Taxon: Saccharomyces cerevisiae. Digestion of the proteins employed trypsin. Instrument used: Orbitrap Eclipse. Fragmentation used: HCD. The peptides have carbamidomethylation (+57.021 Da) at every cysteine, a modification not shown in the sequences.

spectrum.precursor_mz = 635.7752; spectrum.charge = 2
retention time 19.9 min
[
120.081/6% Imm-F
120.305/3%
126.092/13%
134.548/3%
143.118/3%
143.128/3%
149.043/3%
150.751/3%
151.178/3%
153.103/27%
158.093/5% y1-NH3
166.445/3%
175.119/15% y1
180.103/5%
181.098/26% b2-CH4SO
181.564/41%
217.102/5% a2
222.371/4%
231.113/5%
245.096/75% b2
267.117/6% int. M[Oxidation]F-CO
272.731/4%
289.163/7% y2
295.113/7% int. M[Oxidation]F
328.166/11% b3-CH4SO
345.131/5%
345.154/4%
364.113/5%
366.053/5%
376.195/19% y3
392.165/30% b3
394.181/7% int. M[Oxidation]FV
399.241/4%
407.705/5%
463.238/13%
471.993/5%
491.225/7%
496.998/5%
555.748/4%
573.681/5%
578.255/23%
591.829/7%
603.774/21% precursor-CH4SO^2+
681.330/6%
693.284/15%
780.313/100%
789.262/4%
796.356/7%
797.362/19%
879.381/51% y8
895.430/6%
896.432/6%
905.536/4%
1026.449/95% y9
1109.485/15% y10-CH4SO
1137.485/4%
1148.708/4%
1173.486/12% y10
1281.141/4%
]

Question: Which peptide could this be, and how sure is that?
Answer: PM[Oxidation]FVSDSDSNR (prob. 99%)